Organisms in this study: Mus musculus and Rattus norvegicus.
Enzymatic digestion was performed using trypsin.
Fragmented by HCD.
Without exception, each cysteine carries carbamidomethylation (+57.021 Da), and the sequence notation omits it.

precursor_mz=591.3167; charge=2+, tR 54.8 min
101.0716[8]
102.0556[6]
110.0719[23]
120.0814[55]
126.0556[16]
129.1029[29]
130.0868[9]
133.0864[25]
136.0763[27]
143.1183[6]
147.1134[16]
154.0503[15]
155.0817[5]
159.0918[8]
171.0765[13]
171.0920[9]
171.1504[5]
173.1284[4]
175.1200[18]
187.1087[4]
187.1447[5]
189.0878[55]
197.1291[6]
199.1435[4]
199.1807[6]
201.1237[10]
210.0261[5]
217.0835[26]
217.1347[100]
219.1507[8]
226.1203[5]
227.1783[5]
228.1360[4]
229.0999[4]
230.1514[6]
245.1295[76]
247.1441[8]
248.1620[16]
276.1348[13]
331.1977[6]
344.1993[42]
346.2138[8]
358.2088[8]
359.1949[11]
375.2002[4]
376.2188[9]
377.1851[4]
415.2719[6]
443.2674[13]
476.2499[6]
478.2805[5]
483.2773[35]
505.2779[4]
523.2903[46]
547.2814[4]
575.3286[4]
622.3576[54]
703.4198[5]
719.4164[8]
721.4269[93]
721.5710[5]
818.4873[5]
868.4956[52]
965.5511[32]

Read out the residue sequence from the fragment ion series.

The precursor m/z of 591.3167 at charge 2+ translates to a neutral mass of 1180.619 Da.

The y series goes from the C-terminus, and its starting value is water plus a proton (19.018):
y1 147.1134: +128.0956 = K
y2 248.1620: +101.0486 = T
y3 376.2188: +128.0568 = Q
y4 523.2903: +147.0715 = F
y5 622.3576: +99.0673 = V
y6 721.4269: +99.0693 = V
y7 868.4956: +147.0687 = F
y8 965.5511: +97.0555 = P
Difference between MH+ and the last y ion: 216.08 = possibly D + T, or E + S (order not shown)

Reading, N- to C-terminus: <gap 216.08>PFVVFQTK (unresolved stretches are given as masses).

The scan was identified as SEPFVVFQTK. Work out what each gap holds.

The gap of 216.08 is SE, calculated 216.075.
The whole peptide comes to 1180.613 Da, against 1180.619 measured.

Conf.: 99%
Annotation:
  101.0716 imm. Q
  102.0556 imm. E
  120.0814 imm. F
  129.1029 y1-H2O
  130.0868 y1-NH3
  147.1134 y1
  171.1504 internal VV-CO
  189.0878 a2
  199.1435 internal VV
  217.0835 b2
  217.1347 internal PF-CO
  219.1507 internal FV-CO
  230.1514 y2-H2O
  245.1295 internal PF
  247.1441 internal FV
  248.1620 y2
  276.1348 internal FQ
  344.1993 internal PFV
  346.2138 internal FVV
  358.2088 y3-H2O
  359.1949 y3-NH3
  376.2188 y3
  377.1851 internal FQT
  443.2674 internal PFVV
  476.2499 internal VFQT
  483.2773 y8 2+
  505.2779 y4-H2O
  523.2903 y4
  622.3576 y5
  703.4198 y6-H2O
  721.4269 y6
  868.4956 y7
  965.5511 y8